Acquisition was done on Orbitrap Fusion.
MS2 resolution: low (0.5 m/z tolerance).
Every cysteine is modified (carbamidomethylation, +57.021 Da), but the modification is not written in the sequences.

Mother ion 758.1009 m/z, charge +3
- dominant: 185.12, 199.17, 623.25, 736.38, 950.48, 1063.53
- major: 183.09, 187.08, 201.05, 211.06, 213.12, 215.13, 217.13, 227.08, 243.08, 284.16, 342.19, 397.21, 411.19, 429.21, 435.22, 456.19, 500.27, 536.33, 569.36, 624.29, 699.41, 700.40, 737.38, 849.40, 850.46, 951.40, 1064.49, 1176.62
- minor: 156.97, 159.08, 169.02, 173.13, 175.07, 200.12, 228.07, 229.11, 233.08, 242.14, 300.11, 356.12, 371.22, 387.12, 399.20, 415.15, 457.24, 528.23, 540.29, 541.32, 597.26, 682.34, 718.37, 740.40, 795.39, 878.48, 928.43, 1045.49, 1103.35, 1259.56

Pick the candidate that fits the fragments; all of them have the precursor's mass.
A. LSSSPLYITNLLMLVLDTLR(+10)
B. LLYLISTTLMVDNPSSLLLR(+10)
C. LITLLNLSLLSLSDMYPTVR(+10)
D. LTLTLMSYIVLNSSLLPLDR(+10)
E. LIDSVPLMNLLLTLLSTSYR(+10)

E, that is, LIDSVPLMNLLLTLLSTSYR(+10). Matches (b and y ions) = 4 for A, 4 for B, 4 for C, 8 for D and 14 for E.

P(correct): 99%
Identified fragments: 623.25 -> y5, 736.38 -> y6, 199.17 -> a2, 950.48 -> y8, 185.12 -> y1, 1063.53 -> y9, 737.38 -> y6 13C, 1176.62 -> y10, 227.08 -> b2, 1064.49 -> y9 13C, 849.40 -> y7, 342.19 -> b3, 536.33 -> y4, 435.22 -> y3, 951.40 -> y8 13C, 624.29 -> y5 13C, 411.19 -> b4-H2O, 429.21 -> b4, 1045.49 -> y9-H2O, 528.23 -> b5, 175.07 -> y2++, 540.29 -> b10-H2O++ or b10-NH3++, 718.37 -> y6-H2O